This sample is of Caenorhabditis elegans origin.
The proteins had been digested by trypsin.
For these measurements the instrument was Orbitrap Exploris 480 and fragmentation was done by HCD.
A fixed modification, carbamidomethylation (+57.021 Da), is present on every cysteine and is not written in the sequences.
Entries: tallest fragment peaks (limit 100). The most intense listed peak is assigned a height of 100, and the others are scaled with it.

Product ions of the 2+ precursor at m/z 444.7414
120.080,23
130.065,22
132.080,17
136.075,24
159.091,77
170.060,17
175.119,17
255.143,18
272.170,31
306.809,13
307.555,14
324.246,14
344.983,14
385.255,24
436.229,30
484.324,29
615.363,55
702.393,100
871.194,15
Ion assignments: {"175.12": "y1", "272.17": "y2", "385.26": "y3", "484.32": "y4", "615.36": "y5", "702.39": "y6", "255.14": "y2-NH3", "436.23": "parent-NH3^2+", "159.09": "imm(W)"}
Peptide: WSMVLPR (very strong)
Chemical formula: C41H65N11O9S
Calculated mass: 887.4687 Da
Mass error: -0.6 ppm
Explained intensity: 69%
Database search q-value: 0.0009
Precursor neutral mass: 887.468 Da